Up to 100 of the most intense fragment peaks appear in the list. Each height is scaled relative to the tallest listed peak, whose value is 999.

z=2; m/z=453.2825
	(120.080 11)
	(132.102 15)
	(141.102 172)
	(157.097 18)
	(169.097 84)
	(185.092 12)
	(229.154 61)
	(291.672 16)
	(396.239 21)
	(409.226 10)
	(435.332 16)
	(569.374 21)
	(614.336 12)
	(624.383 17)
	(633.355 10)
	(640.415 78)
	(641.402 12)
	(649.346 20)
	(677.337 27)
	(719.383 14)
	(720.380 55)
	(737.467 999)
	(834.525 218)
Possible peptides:
  APPARALPL 0.99
PTMs: none; Molecular formula: C42H72N12O10; Theoretical neutral mass: 904.5494 Da; Error: +1.1 ppm; Intensity explained: 86%; Backbone bonds with an ion: 6 of 8; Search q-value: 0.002; Organism: Homo sapiens; Order not fixed by the main ion series: R5-L7
Fragment ions:
- y1, 132.102
- a2, 141.102
- b2, 169.097
- y2, 229.154
- y5, 569.374
- y6, 640.415
- y7, 737.467
- y8, 834.525

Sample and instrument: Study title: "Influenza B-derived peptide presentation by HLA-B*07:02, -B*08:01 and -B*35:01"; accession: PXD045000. This sample is of Homo sapiens origin. Experimental condition: strain: C1R.B*07:02; material: B-lymphoblastoid cells; genotype: transfected with HLA-B*07:02; treatment: uninfected; extract: HLA class I peptides immunopurified with W6/32 antibody; fraction: pool 5. No enzymatic digestion preceded the measurement of these peptides. Data acquired on Q Exactive.